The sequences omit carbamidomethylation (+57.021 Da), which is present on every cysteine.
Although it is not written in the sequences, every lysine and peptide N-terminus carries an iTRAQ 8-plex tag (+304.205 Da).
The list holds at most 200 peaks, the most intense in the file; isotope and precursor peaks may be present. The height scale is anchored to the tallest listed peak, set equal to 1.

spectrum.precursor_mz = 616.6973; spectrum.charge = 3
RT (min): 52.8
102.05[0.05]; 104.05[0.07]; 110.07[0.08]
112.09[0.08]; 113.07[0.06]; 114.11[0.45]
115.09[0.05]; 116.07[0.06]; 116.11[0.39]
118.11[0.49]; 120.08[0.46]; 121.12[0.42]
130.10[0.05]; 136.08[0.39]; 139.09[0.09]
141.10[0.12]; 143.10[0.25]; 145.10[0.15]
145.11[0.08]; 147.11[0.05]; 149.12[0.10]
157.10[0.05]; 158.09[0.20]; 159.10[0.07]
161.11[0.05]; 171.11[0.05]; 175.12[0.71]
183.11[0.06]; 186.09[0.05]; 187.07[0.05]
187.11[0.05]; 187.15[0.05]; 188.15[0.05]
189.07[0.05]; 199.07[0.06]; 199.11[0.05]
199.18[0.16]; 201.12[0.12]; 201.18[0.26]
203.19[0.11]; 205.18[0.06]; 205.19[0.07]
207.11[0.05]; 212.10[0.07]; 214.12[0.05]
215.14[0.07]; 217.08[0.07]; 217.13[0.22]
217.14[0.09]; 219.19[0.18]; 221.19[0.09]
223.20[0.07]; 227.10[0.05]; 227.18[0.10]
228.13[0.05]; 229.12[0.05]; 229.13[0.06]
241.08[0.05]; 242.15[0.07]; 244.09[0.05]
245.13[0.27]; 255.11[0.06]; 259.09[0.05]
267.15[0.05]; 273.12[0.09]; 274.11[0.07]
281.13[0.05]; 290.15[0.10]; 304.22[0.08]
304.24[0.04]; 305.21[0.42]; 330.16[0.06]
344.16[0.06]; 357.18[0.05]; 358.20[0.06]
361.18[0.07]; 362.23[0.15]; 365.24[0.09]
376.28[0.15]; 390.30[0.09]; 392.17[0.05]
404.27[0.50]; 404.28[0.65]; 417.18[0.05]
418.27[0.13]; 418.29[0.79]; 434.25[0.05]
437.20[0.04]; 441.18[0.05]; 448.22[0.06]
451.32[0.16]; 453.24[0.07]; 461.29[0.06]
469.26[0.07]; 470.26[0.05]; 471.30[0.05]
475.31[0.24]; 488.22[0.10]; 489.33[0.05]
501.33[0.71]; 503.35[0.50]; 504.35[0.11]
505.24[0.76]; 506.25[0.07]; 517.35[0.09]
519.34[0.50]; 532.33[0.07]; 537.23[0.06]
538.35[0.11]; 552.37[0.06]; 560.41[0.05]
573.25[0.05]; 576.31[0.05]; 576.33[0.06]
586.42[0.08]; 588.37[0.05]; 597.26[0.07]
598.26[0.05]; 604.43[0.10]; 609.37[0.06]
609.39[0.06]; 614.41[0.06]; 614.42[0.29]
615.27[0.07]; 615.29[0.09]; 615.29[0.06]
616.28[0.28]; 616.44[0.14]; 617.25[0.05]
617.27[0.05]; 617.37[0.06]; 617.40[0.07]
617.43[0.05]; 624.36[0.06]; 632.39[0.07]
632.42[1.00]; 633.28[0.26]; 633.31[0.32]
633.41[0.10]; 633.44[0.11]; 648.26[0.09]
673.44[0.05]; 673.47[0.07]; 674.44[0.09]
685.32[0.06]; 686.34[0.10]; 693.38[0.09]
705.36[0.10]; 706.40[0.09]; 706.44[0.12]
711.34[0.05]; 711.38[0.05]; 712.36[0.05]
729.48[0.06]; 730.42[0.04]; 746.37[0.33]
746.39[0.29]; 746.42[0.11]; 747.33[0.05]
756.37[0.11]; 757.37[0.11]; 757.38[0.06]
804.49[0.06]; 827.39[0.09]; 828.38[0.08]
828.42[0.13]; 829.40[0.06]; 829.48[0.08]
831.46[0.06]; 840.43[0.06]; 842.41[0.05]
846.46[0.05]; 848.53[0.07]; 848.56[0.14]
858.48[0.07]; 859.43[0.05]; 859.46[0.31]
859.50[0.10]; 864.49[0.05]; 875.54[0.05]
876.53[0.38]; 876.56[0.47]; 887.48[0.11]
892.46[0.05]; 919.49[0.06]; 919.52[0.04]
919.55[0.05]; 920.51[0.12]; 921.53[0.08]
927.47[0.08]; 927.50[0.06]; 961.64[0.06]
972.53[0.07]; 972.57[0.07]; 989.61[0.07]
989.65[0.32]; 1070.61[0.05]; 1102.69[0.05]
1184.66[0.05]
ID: LTLPFLLLQGSADR
Assignment confidence: confident, 99%
Elemental formula: C78[13C]7H142N21[15N]O23 | Mass error: -6.6 ppm | Share of listed intensity explained: 38% | Species: Felis catus | Stretches of unproven order: none
Fragment ions: 175.12: y1; 290.15: y2; 361.18: y3; 448.22: y4; 505.24: y5; 633.31: y6; 746.37: y7; 859.46: y8; 972.53: y9; 418.29: b1; 519.34: b2; 632.42: b3; 729.48: b4; 876.56: b5; 989.65: b6; 158.09: y1-NH3; 344.16: y3-NH3; 488.22: y5-NH3; 842.41: y8-NH3; 501.33: b2-H2O; 614.42: b3-H2O; 390.30: a1; 604.43: a3; 961.64: a6; 471.30: int(LPFL); 112.09: imm R-NH3; 305.21: whole tag; 114.11: reporter; 116.11: reporter; 118.11: reporter; 121.12: reporter
Looks chimeric with: VVIGMDVAASEFFR [z=3] - 469.26: y3; 503.35: b2; 685.32: y5; 804.49: b5; 919.52: b6

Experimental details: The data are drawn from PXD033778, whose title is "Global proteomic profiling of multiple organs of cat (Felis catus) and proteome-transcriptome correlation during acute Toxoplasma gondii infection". This sample is of Felis catus origin. Digestion of the proteins employed trypsin. The instrument used was TripleTOF 5600.